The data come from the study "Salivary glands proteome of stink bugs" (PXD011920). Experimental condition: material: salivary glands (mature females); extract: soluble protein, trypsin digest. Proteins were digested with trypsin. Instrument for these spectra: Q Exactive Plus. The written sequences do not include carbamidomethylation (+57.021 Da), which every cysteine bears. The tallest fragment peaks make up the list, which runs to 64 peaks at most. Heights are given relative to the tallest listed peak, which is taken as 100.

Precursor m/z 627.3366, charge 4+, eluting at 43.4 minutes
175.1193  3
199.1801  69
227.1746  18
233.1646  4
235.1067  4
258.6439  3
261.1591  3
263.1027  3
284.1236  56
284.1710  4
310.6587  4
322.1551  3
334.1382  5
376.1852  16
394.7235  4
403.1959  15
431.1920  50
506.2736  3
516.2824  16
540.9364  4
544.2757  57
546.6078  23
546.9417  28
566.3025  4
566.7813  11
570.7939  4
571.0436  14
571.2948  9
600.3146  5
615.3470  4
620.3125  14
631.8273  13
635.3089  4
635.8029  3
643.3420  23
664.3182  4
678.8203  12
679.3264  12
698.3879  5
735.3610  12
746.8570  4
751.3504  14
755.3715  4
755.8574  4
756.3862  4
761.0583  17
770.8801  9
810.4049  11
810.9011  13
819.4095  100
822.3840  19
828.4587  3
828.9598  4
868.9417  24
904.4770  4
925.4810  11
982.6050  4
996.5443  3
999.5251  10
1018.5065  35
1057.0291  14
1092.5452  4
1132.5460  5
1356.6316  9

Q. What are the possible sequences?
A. LIPADFIVPAISHNPISGNEHHK
Probability: 99%

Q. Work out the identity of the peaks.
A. 284.17 y2; 664.32 y5; 1018.51 y9; 1132.55 y10; 566.78 y10 2+; 635.31 y11 2+; 1356.63 y12; 678.82 y12 2+; 735.36 y13 2+; 770.88 y14 2+; 819.41 y15 2+; 546.61 y15 3+; 868.94 y16 2+; 925.48 y17 2+; 570.79 y21 4+; 227.17 b2; 810.40 y15-H2O 2+; 810.90 y15-NH3 2+; 199.18 a2; 233.16 int(FI-CO); 235.11 int(DF-CO); 261.16 int(FI); 263.10 int(DF); 284.12 int(PAD); 334.14 int(ADF); 376.19 int(DFI); 431.19 int(PADF); 506.27 int(PAISH); 544.28 int(PADFI); 620.31 int(PAISHN); 643.34 int(PADFIV); 546.94 y15 3+ isotope; 679.33 y12 2+ isotope